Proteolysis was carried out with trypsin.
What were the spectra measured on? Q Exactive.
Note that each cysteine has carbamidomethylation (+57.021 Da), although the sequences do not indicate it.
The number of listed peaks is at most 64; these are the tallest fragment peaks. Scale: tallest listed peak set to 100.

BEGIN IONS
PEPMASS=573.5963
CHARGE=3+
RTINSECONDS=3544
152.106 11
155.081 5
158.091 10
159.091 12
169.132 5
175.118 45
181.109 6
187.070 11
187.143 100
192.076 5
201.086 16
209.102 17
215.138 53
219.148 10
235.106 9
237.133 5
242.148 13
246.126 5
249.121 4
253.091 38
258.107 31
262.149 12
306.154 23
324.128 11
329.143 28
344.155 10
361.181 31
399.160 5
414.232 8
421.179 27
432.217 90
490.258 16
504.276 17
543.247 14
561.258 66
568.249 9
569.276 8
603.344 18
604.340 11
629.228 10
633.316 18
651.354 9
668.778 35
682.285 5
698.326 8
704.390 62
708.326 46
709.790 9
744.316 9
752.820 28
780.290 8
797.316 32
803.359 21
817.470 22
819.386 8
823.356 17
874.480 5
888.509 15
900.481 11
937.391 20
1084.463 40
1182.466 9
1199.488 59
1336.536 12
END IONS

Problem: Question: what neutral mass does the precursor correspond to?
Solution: Computed: 1717.767 Da. Method: (m/z − 1.00728) × 3.

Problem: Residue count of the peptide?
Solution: 15 residues in total.

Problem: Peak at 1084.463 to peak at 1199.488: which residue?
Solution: The gap comes to 115.025. The residue that fits is aspartate (D), residue mass 115.027.

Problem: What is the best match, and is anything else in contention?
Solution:
  ITPAHDFNDFEAGER (99%)

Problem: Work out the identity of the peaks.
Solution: y1-NH3 (158.09), y1 (175.12), int. AH-CO (181.11), int. GE (187.07), a2 (187.14), int. EA (201.09), int. AH (209.10), b2 (215.14), int. HD (253.09), int. EAG (258.11), int. PAH (306.15), int. AHD (324.13), y3-NH3 (344.16), y3 (361.18), int. PAHD (421.18), y4 (432.22), y5-H2O (543.25), y5 (561.26), int. PAHDF (568.25), y11^2+ (668.78), int. PAHDFN (682.29), y6 (708.33), y13^2+ (752.82), y7 (823.36), y8 (937.39), y9 (1084.46), y10-NH3 (1182.47), y10 (1199.49), y11 (1336.54)

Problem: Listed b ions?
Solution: b2.